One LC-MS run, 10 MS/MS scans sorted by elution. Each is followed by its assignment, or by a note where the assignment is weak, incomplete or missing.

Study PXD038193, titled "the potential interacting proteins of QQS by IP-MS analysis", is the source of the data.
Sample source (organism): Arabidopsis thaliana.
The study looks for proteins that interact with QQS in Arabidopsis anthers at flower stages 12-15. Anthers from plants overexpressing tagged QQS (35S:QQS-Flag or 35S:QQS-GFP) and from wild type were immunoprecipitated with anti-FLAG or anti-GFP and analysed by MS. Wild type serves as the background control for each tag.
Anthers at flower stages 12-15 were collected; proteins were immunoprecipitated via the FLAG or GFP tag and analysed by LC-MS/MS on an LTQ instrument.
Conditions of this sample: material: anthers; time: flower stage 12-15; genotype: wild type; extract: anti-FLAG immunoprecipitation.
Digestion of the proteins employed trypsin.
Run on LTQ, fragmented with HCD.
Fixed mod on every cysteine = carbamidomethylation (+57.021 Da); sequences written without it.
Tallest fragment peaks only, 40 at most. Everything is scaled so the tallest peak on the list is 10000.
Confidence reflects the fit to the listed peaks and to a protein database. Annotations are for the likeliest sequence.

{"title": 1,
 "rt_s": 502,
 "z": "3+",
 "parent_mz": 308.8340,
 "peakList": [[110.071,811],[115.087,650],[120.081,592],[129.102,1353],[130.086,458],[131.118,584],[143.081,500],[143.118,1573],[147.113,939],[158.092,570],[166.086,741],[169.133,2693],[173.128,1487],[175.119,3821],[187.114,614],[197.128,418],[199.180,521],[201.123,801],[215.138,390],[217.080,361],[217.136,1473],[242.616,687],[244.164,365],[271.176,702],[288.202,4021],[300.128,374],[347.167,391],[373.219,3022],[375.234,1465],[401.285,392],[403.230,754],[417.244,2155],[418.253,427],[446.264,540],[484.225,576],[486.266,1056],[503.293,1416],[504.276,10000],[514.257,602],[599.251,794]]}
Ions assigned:
y1+ +R 175.12
y3+ +GD 347.17
y4+ +H 484.23
y4++ 242.62
y5+ +D 599.25
y5++ 300.13
y1-NH3+ 158.09
H immonium 110.07
Interpretation: VLIDHGDR (fairly high, 95%)

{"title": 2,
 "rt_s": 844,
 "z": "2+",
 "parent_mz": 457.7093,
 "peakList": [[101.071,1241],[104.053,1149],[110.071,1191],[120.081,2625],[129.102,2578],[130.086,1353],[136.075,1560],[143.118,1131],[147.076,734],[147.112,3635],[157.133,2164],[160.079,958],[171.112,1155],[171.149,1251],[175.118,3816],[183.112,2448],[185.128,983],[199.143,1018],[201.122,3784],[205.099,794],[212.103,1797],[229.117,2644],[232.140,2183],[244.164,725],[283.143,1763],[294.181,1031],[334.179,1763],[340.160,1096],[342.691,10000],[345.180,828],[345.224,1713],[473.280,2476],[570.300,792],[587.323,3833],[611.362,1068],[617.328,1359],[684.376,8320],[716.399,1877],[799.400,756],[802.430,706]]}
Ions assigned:
y1+ +K 147.11
y1-H2O+ 129.10
y1-NH3+ 130.09
a2+ 205.10
M immonium 104.05
Interpretation: MTM[Oxidation]LSMGK (very low, 35%); MTMLSM[Oxidation]GK (very low, 15%); M[Oxidation]TMLSMGK (very low, 10%)
Positional isomers that this scan does not fully resolve.
Apparently also in the isolation window: IDPNQIGR, charge 2, m/z 456.75; its peaks: y1+ 175.12, b2+ 229.12, y2+ 232.14, y3+ 345.22, y4+ 473.28, y5+ 587.32, y6+ 684.38

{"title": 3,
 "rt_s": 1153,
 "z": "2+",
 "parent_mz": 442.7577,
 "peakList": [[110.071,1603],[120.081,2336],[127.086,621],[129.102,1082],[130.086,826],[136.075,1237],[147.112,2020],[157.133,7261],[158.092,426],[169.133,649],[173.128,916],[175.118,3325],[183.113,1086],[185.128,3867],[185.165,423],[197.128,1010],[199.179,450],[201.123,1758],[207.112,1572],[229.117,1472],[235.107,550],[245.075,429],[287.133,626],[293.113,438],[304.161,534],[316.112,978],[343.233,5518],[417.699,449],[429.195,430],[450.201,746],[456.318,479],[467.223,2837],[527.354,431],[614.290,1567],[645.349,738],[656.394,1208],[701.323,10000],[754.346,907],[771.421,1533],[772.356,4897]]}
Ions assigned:
y1+ +K 147.11
y3+ +PV 343.23
y4+ +I 456.32
y5+ +A 527.35
y6+ +E 656.39
y7+ +D 771.42
b2+ +LD 229.12
b4+ +EA 429.20
y1-H2O+ 129.10
y1-NH3+ 130.09
a2+ 201.12
int DEA 316.11
Interpretation: LDEAIPVK (high, 99%)

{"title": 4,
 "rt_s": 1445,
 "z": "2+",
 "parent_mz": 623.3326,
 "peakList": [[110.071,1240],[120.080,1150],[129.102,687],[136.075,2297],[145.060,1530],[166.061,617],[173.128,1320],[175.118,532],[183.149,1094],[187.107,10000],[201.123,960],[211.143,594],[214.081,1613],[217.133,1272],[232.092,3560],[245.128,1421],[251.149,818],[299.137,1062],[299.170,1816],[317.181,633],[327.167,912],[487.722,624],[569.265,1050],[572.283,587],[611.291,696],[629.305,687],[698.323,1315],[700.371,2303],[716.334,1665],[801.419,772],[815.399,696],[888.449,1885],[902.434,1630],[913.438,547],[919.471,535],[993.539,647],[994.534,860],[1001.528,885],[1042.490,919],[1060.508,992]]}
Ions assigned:
y1+ +R 175.12
y7+ 700.37
y8+ +T 801.42
y9+ +S 888.45
y10+ +I 1001.53
b2+ +FP 245.13
a2+ 217.13
F immonium 120.08
Interpretation: FPISTPTAGAQR (fairly high, 90%)

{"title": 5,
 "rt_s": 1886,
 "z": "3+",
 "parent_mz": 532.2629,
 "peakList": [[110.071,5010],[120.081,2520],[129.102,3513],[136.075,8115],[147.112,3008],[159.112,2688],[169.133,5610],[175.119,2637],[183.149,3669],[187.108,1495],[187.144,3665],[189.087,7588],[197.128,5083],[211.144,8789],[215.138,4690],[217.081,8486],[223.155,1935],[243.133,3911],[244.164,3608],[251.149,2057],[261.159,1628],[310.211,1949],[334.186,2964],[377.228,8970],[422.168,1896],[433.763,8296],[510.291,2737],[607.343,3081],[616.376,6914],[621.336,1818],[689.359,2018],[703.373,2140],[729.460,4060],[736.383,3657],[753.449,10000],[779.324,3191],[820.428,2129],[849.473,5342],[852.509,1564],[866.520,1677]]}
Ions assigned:
y1+ +K 147.11
y3+ +CD 422.17
y6+ +EDI 779.32
b6+ 703.37
y1-H2O+ 129.10
Y immonium 136.08
Interpretation: KLPSNYIEDICDK (fairly high, 90%)

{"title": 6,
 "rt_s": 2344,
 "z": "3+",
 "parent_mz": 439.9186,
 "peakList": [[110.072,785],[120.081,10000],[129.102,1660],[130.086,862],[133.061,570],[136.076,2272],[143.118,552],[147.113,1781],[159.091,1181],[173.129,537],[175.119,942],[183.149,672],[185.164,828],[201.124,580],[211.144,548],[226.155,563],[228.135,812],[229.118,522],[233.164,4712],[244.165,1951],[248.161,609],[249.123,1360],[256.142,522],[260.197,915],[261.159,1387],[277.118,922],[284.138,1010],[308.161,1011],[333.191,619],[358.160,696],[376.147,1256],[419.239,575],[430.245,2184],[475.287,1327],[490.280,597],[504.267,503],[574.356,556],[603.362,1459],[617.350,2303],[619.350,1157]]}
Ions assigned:
y1+ +K 147.11
y2+ +T 248.16
y4+ +VQ 475.29
y5+ +V 574.36
y1-H2O+ 129.10
y1-NH3+ 130.09
Y immonium 136.08
Interpretation: IAAPYDLVVQTK (fairly high, 90%)

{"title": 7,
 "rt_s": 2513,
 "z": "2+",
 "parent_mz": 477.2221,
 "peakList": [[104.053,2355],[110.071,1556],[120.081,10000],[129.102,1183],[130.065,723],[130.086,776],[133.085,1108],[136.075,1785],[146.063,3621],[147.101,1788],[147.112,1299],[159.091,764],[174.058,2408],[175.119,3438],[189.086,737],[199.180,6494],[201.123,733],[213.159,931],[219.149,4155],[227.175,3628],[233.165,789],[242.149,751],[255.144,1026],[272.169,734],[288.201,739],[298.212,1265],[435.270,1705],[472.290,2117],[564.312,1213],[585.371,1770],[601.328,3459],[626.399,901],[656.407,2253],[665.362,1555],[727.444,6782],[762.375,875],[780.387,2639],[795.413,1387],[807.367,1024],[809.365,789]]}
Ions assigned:
y1+ +R 175.12
y2+ +L 288.20
y3+ +F 435.27
y4+ +E 564.31
y5+ +T 665.36
y6+ +D 780.39
b1+ +[Acetyl]-M 174.06
y6-H2O+ 762.38
a1+ 146.06
M immonium 104.05
F immonium 120.08
Interpretation: [Acetyl]-MDTEFLR (high, 99%)

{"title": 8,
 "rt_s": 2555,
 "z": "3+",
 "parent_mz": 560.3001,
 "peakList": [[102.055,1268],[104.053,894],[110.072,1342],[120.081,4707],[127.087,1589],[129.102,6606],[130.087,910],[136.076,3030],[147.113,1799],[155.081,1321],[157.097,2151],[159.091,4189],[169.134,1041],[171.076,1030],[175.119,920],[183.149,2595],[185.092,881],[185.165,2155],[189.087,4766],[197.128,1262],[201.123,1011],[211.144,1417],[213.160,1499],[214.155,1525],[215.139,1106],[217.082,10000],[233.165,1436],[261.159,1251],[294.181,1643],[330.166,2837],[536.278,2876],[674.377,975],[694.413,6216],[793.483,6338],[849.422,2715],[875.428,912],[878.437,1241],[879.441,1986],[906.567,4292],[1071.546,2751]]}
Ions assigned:
y1+ +K 147.11
y7+ 875.43
y9+ +PV 1071.55
y9++ 536.28
b2+ +GV 157.10
y1-NH3+ 130.09
a2+ 129.10
E immonium 102.06
H immonium 110.07
F immonium 120.08
Interpretation: GVGPSPIPVDEFSLHK (fairly high, 90%)

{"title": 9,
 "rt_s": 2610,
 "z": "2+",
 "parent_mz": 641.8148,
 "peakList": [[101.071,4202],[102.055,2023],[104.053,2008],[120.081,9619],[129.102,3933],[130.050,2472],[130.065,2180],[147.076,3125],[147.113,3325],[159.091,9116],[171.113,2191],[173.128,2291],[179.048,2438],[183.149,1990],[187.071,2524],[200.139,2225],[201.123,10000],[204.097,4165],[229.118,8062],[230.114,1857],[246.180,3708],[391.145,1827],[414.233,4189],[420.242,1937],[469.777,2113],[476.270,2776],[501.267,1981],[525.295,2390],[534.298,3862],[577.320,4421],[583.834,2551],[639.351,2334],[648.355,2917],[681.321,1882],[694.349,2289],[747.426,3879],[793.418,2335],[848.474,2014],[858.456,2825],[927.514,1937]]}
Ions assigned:
y6+ 694.35
y7+ +V 793.42
b3+ +MMQ 391.15
Q immonium 101.07
M immonium 104.05
F immonium 120.08
Interpretation: MMQVVGDFISR (medium, 70%)

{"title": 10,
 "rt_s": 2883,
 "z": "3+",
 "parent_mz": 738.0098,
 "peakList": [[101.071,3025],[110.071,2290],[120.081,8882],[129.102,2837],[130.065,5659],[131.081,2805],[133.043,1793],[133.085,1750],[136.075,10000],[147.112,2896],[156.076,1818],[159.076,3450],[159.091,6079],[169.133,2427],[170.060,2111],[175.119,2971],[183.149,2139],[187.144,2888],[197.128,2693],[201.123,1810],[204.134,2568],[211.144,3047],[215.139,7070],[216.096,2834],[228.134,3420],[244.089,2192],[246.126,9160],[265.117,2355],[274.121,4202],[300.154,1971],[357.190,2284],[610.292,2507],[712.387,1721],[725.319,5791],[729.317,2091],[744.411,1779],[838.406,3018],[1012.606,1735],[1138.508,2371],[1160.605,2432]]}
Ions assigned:
y1+ +R 175.12
y5+ 610.29
y6+ +D 725.32
y7+ +I 838.41
y10+ +GDQ 1138.51
b2+ +SA 159.08
a2+ 131.08
int LGE 300.15
Q immonium 101.07
Y immonium 136.08
Interpretation: SAENLGELLM[Oxidation]GDQIDNSAYR (fairly high, 90%)